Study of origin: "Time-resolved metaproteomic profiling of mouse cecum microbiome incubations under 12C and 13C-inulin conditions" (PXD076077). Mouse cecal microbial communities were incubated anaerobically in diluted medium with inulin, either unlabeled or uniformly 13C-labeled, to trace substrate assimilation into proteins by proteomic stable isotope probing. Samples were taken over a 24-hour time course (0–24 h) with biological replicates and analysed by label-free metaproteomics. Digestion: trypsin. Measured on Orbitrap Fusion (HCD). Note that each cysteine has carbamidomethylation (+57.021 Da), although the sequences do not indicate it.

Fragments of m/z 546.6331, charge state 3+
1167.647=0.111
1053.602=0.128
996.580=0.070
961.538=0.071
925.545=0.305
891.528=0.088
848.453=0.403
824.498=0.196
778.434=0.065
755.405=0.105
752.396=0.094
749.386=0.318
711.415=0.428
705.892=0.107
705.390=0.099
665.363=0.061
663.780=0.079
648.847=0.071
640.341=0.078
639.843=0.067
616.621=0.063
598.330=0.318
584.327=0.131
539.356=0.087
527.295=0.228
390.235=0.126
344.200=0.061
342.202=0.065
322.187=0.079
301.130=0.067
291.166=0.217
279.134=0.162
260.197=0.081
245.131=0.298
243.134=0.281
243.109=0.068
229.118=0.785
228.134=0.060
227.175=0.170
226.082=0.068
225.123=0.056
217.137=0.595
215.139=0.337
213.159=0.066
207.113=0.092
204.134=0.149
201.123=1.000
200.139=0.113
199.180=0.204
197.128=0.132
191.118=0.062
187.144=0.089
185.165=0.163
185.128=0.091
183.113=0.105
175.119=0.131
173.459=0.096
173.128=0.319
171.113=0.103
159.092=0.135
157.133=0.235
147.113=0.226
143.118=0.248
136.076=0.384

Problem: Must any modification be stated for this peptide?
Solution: No modifications to list.

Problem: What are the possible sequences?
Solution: VELENGATILAHVSGK
Reliability: 0.99

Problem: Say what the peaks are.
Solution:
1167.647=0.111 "y_12"
1053.602=0.128 "y_11"
996.580=0.070 "y_10"
961.538=0.071 "?"
925.545=0.305 "y_9"
891.528=0.088 "?"
848.453=0.403 "?"
824.498=0.196 "y_8"
778.434=0.065 "?"
755.405=0.105 "?"
752.396=0.094 "?"
749.386=0.318 "?"
711.415=0.428 "y_7"
705.892=0.107 "y_14²⁺ isotope"
705.390=0.099 "y_14²⁺"
665.363=0.061 "b_13-H2O²⁺"
663.780=0.079 "?"
648.847=0.071 "y_13²⁺"
640.341=0.078 "y_13-NH3²⁺"
639.843=0.067 "y_13-H2O²⁺"
616.621=0.063 "?"
598.330=0.318 "y_6"
584.327=0.131 "y_12²⁺"
539.356=0.087 "?"
527.295=0.228 "y_5"
390.235=0.126 "y_4"
344.200=0.061 "?"
342.202=0.065 "b_3"
322.187=0.079 "int. LAH"
301.130=0.067 "?"
291.166=0.217 "y_3"
279.134=0.162 "?"
260.197=0.081 "?"
245.131=0.298 "?"
243.134=0.281 "int. EL"
243.109=0.068 "int. NGA"
229.118=0.785 "b_2"
228.134=0.060 "?"
227.175=0.170 "int. IL"
226.082=0.068 "?"
225.123=0.056 "int. EL-H2O"
217.137=0.595 "?"
215.139=0.337 "int. TI"
213.159=0.066 "?"
207.113=0.092 "?"
204.134=0.149 "y_2"
201.123=1.000 "a_2"
200.139=0.113 "?"
199.180=0.204 "int. IL-CO"
197.128=0.132 "int. TI-H2O"
191.118=0.062 "?"
187.144=0.089 "int. TI-CO"
185.165=0.163 "?"
185.128=0.091 "int. LA"
183.113=0.105 "?"
175.119=0.131 "?"
173.459=0.096 "?"
173.128=0.319 "?"
171.113=0.103 "?"
159.092=0.135 "?"
157.133=0.235 "int. LA-CO"
147.113=0.226 "y_1"
143.118=0.248 "?"
136.076=0.384 "?"
Probably co-isolated: MLVSAAEMLK/2 at m/z 546.79, with b_2 245.131, y_2 260.197, b_3 344.200, y_7 749.386, y_8 848.453, y_9 961.538